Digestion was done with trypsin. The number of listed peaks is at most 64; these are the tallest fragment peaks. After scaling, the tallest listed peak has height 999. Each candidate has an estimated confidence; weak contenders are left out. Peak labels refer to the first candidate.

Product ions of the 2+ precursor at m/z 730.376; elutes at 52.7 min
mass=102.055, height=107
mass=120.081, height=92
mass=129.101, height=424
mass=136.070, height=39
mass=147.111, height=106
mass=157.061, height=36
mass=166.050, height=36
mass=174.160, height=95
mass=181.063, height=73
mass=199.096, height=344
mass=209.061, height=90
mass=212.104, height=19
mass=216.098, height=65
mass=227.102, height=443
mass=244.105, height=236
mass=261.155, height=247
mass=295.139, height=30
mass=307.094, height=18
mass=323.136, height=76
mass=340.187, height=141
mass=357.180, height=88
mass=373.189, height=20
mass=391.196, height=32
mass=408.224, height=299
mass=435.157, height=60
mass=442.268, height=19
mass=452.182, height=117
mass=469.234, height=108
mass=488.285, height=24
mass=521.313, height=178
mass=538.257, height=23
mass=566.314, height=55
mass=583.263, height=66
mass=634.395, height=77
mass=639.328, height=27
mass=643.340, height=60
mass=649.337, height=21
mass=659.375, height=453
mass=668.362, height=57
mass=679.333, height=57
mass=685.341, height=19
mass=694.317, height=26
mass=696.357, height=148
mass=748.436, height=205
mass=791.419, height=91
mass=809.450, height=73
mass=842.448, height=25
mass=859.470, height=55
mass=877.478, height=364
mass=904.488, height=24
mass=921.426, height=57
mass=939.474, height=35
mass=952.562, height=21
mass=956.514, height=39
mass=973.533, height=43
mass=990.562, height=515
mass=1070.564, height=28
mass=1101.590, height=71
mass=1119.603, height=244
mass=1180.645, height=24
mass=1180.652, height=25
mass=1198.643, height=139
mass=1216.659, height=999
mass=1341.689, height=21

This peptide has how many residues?
12 residues long.

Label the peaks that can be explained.
147.111 is y1 +K; 261.155 is y2 +N; 408.224 is y3 +F; 521.313 is y4 +L; 634.395 is y5 +L; 748.436 is y6 +N; 877.478 is y7 +E; 990.562 is y8 +L; 1119.603 is y9 +E; 1216.659 is y10 +P; 129.101 is y1-H2O; 391.196 is y3-NH3; 859.470 is y7-H2O; 973.533 is y8-NH3; 1101.590 is y9-H2O; 1198.643 is y10-H2O; 323.136 is b3-H2O; 452.182 is b4-H2O; 921.426 is b8-H2O; 102.055 is a1; 216.098 is a2; 212.104 is int NP; 227.102 is int PE; 340.187 is int PEL; 357.180 is int LEN; 488.285 is int NLLF; 696.357 is int PELENL; 120.081 is immonium F

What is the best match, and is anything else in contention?
ENPELENLLFNK (confidence 99%)

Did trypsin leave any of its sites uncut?
No missed cleavages.

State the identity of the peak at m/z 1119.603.
For m/z 1119.603, the assignment is y9: the last 9 residues (ELENLLFNK), charge 1+.

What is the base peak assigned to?
Identity of m/z 1216.659: y10 - the last 10 residues (PELENLLFNK), charge 1+.